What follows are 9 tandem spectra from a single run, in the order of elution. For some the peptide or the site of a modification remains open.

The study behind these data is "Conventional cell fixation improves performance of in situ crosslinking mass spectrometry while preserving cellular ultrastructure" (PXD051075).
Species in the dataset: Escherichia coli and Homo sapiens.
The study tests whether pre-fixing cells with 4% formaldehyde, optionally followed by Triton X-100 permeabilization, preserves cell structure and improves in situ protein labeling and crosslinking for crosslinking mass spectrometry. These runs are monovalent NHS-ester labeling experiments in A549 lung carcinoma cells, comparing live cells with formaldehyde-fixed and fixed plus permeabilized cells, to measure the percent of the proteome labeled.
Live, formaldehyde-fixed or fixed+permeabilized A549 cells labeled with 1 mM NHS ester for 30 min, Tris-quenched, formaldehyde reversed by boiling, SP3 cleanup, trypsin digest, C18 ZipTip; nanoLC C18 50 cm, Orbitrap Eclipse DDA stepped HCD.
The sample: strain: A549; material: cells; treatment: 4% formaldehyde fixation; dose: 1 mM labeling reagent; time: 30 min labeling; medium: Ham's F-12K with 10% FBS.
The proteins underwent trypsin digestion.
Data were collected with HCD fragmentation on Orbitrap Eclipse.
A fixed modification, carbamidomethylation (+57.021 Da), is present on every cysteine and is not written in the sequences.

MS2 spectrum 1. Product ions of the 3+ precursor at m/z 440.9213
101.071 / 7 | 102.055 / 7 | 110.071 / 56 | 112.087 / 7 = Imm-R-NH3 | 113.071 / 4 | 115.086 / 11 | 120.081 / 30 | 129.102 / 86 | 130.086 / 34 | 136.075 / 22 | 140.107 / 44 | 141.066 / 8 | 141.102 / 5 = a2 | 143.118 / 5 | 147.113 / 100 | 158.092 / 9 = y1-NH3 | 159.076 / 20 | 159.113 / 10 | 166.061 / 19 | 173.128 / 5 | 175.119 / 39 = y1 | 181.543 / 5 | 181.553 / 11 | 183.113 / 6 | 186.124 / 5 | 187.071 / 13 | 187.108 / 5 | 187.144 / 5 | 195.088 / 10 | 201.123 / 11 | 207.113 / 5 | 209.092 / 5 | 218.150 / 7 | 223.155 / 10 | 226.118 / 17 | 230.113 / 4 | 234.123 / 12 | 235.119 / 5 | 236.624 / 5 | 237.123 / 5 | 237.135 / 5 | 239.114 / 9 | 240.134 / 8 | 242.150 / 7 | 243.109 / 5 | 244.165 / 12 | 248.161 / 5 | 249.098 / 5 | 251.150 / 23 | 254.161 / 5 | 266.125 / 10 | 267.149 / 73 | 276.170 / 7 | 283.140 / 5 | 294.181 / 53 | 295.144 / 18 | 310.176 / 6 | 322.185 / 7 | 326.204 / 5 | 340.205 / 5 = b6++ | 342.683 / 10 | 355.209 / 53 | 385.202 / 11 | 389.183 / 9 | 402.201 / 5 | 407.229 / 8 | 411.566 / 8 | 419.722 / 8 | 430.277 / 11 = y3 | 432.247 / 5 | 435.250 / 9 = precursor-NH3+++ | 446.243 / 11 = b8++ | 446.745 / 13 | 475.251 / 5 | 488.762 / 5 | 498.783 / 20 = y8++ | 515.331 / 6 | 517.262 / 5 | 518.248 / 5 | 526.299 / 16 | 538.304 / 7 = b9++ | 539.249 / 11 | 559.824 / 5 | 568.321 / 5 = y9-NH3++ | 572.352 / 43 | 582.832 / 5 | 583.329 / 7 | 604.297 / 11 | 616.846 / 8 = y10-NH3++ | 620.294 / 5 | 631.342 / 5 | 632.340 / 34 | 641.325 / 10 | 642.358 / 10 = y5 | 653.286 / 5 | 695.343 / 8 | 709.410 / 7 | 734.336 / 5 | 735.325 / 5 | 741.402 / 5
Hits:
1) APRPTRPDK(prop)AR	40%

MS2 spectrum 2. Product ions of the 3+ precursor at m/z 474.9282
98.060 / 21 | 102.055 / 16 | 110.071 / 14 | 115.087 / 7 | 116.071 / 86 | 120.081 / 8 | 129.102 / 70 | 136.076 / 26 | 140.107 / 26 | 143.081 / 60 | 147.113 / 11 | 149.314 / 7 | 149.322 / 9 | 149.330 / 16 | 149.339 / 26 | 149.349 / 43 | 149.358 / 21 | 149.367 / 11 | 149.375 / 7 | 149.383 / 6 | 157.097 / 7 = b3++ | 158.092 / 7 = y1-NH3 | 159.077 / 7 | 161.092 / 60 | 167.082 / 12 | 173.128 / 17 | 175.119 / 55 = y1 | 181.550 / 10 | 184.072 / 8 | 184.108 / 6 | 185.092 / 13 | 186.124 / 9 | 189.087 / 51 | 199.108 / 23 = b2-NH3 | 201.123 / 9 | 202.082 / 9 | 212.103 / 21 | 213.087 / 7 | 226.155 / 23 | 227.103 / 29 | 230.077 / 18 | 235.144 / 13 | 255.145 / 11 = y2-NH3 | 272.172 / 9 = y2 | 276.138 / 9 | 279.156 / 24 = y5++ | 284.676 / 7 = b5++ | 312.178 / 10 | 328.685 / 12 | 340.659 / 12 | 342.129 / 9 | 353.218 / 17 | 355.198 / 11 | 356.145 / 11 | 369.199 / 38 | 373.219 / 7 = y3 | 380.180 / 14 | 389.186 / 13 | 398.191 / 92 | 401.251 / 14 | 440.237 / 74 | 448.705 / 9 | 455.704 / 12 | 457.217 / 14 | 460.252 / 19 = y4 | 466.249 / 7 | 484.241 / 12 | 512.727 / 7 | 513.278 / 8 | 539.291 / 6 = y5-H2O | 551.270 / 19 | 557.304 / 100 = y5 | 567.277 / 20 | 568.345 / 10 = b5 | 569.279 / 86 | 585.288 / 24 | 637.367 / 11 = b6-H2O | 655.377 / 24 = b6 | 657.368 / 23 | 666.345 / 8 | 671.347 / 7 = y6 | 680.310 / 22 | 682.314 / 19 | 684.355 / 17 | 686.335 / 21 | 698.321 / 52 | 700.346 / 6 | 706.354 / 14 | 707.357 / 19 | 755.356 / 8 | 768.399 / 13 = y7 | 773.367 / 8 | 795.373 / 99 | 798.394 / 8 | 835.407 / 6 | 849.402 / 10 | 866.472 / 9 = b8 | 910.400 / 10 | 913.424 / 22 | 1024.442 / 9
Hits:
1) KSPAK(prop)SPNPSTPR	90%

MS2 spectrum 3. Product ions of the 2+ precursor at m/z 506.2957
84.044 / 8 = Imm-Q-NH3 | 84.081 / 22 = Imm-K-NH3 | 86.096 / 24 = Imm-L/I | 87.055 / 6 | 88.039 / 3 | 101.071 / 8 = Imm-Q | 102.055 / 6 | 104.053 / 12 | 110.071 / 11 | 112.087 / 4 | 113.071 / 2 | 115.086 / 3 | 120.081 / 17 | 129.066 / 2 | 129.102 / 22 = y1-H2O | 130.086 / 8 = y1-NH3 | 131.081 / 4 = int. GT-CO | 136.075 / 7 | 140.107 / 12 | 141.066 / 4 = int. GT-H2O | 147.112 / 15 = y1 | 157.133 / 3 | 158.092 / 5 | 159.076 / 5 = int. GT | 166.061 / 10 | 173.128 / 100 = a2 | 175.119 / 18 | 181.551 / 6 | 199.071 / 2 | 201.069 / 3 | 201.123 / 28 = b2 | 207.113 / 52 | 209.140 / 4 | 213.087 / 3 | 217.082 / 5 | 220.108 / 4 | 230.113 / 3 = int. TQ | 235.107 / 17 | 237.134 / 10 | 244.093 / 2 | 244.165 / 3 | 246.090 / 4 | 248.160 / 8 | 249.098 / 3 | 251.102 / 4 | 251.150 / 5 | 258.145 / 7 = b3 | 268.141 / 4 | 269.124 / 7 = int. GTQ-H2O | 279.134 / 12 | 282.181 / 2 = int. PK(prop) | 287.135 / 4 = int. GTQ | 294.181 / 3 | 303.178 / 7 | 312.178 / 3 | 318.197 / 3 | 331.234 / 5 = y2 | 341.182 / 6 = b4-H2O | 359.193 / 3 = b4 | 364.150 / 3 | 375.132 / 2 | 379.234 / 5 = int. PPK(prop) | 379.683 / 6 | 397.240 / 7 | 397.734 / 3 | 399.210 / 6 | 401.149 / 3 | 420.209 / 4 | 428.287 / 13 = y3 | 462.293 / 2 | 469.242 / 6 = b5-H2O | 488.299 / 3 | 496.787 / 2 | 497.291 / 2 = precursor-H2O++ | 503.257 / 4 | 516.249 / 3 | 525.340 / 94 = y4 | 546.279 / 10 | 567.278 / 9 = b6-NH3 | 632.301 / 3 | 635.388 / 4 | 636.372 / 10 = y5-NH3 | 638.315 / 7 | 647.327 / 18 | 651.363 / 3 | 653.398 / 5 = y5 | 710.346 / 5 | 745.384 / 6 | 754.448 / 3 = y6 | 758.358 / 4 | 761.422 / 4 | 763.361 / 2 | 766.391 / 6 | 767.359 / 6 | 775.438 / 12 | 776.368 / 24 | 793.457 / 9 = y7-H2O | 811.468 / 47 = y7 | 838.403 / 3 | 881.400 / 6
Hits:
1) SLGTQPPK(prop)K	90%

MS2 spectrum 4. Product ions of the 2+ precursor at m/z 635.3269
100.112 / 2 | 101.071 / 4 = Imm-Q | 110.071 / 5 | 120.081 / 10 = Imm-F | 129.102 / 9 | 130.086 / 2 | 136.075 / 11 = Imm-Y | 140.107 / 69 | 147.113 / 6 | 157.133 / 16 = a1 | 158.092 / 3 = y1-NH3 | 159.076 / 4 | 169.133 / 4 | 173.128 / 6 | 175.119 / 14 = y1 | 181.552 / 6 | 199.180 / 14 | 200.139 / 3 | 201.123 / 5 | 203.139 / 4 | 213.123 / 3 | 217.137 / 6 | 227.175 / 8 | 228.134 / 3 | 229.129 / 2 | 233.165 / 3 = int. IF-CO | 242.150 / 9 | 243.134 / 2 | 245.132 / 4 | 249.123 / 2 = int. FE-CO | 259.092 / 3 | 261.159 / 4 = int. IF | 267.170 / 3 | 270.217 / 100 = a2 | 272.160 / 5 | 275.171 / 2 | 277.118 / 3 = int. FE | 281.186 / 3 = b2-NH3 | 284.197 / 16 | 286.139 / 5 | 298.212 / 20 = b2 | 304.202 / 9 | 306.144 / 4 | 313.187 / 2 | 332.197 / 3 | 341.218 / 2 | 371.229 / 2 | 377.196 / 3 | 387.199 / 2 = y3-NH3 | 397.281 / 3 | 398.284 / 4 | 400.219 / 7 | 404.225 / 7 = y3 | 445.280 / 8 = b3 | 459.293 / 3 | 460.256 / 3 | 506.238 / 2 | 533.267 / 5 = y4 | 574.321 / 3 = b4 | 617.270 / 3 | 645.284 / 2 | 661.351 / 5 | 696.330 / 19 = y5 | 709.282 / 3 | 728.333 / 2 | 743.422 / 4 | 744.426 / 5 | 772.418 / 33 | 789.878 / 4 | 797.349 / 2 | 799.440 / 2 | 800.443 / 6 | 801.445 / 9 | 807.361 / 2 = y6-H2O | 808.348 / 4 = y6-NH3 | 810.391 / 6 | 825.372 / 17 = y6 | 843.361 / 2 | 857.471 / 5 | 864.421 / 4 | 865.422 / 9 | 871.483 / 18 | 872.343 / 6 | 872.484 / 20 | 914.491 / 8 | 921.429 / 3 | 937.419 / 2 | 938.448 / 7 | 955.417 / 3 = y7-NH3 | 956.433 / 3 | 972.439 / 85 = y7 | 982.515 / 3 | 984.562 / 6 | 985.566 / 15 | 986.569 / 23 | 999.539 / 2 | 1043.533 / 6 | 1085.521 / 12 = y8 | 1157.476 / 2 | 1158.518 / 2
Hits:
1) K(prop)IFEYETQR	90%

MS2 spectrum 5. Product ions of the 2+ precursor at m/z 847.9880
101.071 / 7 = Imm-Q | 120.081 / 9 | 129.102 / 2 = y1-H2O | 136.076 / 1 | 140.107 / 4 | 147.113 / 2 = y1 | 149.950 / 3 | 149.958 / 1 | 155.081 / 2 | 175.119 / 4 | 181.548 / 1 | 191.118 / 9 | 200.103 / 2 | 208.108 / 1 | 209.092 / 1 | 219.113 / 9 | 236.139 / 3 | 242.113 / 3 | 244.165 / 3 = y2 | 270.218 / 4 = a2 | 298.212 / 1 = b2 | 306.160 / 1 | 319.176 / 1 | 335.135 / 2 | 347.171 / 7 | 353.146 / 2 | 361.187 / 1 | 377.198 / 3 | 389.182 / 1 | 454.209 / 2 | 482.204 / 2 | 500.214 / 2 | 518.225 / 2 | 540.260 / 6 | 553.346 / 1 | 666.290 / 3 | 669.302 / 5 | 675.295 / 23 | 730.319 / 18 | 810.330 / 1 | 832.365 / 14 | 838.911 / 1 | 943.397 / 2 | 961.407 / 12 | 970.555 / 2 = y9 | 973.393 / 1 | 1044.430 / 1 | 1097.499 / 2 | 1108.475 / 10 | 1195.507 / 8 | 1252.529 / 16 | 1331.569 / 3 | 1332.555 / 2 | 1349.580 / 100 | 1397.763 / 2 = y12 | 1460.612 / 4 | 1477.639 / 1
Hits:
1) K(prop)IDQK(prop)AVDSQILPK	40%

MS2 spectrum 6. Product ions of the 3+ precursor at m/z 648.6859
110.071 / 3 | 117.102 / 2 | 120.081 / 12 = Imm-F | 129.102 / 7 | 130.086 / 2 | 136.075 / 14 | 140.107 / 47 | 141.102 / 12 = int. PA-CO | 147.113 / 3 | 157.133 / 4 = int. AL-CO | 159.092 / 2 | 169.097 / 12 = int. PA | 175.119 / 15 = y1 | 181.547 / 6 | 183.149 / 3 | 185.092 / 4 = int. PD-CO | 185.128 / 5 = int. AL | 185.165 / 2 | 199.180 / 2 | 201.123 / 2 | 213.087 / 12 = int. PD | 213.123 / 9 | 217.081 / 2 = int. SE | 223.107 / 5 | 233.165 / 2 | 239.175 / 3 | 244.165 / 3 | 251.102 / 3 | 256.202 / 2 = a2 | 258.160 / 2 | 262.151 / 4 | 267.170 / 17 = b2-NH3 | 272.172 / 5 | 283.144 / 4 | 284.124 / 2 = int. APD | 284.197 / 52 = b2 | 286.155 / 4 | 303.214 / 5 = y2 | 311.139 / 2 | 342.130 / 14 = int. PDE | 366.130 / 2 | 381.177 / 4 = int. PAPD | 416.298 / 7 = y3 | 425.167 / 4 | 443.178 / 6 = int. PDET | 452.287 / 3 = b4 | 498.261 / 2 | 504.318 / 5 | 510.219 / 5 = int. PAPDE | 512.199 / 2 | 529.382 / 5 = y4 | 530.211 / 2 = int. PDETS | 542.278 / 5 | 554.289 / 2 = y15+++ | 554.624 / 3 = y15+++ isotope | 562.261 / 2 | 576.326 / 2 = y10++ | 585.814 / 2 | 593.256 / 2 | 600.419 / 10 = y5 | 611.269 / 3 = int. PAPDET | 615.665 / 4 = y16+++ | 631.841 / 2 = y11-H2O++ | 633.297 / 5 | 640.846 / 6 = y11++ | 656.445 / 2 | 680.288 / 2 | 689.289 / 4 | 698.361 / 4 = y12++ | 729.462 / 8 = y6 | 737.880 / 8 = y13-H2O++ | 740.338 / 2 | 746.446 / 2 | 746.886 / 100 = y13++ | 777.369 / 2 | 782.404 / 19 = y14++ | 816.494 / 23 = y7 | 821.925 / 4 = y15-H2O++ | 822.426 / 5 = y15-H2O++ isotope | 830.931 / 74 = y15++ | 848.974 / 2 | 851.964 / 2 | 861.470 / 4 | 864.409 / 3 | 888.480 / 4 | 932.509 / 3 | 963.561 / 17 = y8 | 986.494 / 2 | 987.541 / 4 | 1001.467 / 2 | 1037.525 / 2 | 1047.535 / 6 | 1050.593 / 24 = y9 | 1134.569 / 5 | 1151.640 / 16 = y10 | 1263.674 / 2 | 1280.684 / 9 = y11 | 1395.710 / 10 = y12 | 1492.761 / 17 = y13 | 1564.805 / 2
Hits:
1) VK(prop)PAPDETSFSEALLKR	90%

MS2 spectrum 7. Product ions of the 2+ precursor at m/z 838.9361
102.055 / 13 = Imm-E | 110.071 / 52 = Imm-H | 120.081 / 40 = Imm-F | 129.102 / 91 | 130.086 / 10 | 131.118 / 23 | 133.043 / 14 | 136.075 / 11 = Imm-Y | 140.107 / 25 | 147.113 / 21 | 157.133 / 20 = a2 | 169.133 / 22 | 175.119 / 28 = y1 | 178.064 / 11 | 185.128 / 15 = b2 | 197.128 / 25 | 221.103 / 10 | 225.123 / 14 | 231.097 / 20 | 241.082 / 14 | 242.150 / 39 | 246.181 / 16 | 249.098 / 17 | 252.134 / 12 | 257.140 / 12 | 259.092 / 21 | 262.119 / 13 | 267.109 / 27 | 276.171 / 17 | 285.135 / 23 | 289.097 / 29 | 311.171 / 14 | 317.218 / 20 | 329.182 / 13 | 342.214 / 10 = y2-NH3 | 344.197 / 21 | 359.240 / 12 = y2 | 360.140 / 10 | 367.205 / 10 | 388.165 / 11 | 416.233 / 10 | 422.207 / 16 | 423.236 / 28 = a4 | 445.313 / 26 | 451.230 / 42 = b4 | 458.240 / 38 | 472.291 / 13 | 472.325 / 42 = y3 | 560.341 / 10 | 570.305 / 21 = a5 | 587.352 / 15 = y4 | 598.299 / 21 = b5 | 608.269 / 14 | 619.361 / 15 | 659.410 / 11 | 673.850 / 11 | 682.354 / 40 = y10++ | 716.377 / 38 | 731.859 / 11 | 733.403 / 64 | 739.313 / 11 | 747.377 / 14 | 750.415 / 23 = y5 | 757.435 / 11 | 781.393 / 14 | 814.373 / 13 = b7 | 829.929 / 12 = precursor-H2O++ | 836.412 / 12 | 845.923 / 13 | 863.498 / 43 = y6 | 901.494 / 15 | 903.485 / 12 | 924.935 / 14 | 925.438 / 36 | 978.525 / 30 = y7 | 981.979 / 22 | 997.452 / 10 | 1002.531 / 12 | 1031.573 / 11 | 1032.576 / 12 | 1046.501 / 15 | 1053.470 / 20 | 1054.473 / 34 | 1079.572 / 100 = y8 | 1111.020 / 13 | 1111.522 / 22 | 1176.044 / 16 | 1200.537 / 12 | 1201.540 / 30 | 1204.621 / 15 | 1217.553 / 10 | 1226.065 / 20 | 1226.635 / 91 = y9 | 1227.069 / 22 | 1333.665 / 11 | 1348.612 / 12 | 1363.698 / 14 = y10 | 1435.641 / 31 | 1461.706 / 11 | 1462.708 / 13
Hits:
1) ALEHFTDLYDIK(prop)R	90%

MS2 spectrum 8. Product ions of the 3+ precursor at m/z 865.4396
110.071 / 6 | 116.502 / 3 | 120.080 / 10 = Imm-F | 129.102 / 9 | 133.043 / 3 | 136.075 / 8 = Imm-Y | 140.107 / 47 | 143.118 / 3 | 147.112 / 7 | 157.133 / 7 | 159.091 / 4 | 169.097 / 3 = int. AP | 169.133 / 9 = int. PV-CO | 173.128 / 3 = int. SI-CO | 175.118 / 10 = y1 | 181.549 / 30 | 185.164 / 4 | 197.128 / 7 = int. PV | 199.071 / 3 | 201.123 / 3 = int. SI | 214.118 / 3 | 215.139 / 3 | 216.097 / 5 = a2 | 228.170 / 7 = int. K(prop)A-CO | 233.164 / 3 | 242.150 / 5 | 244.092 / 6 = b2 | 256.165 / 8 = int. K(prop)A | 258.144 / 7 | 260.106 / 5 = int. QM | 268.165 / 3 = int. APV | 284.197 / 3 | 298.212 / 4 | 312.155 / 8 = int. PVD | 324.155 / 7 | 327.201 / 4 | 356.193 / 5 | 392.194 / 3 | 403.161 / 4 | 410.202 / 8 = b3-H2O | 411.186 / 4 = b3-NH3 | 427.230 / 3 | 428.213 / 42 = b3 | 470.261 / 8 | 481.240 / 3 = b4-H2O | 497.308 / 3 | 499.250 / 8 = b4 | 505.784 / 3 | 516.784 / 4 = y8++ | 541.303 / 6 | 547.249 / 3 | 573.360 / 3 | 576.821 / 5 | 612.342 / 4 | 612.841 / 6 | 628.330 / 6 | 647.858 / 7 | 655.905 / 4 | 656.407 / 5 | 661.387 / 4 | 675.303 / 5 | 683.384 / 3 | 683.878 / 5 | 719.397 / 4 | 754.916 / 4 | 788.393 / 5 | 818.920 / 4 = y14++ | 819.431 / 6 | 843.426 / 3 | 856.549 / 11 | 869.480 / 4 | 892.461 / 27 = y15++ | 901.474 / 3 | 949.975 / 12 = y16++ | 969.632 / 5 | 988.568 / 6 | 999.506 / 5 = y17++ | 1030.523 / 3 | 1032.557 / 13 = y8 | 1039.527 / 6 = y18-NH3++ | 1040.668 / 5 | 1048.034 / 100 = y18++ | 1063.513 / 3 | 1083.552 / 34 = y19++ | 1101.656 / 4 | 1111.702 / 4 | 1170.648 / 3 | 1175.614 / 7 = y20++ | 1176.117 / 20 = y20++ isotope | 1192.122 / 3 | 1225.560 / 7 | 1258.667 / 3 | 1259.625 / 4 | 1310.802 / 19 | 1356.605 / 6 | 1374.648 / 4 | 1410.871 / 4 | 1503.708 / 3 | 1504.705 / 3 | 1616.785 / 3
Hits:
1) NEK(prop)APVDFGYVGIDSILEQMRR selected as M+1	40%

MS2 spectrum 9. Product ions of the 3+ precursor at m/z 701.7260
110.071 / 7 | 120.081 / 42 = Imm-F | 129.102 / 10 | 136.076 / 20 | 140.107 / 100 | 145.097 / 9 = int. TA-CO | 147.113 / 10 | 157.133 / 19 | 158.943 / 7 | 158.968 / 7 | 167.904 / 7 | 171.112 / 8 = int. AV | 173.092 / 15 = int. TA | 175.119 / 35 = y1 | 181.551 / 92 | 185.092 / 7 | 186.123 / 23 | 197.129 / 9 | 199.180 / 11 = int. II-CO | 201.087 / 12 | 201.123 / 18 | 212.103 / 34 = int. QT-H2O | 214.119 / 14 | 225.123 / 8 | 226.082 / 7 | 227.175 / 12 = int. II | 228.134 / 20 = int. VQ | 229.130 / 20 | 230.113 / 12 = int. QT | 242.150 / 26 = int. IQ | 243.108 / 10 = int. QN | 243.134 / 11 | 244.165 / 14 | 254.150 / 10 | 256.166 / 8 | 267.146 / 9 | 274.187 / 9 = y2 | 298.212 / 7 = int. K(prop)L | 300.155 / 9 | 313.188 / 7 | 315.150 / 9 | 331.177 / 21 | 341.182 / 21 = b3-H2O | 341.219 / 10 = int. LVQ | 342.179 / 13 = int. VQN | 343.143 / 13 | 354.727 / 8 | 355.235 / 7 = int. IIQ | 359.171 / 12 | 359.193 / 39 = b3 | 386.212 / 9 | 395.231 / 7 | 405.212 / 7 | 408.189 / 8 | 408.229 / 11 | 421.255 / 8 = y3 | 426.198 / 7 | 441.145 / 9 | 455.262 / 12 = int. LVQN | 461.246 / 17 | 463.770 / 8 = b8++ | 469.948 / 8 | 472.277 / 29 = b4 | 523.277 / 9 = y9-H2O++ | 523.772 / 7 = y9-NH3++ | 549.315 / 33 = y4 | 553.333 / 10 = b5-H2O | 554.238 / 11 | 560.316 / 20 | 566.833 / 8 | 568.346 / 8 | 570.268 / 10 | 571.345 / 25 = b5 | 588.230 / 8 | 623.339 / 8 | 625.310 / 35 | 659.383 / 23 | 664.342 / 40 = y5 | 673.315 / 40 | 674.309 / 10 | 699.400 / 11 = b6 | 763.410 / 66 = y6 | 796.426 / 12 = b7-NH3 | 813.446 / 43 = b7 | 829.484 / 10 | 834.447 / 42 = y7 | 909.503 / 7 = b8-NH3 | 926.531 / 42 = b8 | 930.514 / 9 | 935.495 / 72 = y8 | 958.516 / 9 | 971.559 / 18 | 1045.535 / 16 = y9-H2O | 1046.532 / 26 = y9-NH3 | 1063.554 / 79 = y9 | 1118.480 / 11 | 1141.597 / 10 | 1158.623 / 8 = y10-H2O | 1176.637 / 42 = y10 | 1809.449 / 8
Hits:
1) SSK(prop)LVQNIIQTAVDQFVR selected as M+1	90%